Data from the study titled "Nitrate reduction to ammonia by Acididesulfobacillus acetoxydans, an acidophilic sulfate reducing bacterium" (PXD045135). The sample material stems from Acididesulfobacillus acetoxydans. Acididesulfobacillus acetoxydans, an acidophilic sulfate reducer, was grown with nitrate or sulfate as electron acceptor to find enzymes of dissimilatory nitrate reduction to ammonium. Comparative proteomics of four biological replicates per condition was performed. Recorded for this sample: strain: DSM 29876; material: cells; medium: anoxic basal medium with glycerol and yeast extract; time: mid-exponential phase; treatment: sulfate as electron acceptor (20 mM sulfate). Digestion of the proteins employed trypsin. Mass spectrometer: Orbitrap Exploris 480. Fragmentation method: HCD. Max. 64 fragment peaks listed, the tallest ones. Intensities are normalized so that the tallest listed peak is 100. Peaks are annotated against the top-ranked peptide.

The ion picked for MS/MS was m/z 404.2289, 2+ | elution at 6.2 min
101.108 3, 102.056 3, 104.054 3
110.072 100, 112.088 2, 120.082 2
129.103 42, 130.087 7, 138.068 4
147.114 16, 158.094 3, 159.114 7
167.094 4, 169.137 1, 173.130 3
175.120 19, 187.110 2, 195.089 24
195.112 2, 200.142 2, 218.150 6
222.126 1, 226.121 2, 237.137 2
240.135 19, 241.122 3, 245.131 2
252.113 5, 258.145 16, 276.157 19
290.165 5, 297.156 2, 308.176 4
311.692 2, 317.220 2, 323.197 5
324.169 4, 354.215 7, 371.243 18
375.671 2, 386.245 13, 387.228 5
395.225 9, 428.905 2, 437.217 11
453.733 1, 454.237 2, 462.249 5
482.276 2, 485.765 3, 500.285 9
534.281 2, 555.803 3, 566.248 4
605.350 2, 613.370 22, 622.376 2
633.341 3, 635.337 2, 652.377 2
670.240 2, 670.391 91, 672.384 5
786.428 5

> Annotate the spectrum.
102.056 = E immonium, 110.072 = H immonium, 112.088 = R-NH3 immonium, 158.094 = y_1-NH3+, 167.094 = a_2+, 175.120 = y_1+, 195.089 = b_2+, 290.165 = b_3-H2O+, 308.176 = b_3+, 354.215 = y_3-NH3+, 371.243 = y_3+, 395.225 = precursor-H2O++, 437.217 = b_4+, 482.276 = y_4-H2O+, 500.285 = y_4+, 613.370 = y_5+, 633.341 = b_6+, 652.377 = y_6-H2O+, 670.391 = y_6+

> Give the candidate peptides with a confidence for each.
{"HGLEPVR": "99%"}

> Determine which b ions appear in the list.
b2, b3, b4 and b6.